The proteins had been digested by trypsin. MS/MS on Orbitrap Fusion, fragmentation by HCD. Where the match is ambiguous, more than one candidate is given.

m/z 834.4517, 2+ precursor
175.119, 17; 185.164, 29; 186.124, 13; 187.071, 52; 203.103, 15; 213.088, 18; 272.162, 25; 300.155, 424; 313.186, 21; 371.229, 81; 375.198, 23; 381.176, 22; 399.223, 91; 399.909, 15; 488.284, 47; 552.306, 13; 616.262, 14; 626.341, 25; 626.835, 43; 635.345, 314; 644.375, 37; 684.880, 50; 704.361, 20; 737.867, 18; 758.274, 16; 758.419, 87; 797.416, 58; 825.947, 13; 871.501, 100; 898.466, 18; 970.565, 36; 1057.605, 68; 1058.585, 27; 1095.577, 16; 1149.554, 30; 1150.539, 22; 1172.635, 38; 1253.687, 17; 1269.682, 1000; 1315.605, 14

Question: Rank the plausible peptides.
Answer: GELVPDSVINGVIAER
Confidence: confident

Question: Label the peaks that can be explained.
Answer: 175.119 [y1] | 187.071 [b2] | 213.088 [PD internal] | 272.162 [a3] | 300.155 [b3] | 371.229 [a4] | 375.198 [y3] | 399.223 [b4] | 488.284 [y4] | 626.341 [y12-H2O²⁺] | 626.835 [y12-NH3²⁺] | 635.345 [y12²⁺] | 644.375 [y6] | 684.880 [y13²⁺] | 758.419 [y7] | 797.416 [b8] | 825.947 [p-NH3²⁺] | 871.501 [y8] | 970.565 [y9] | 1057.605 [y10] | 1172.635 [y11] | 1269.682 [y12]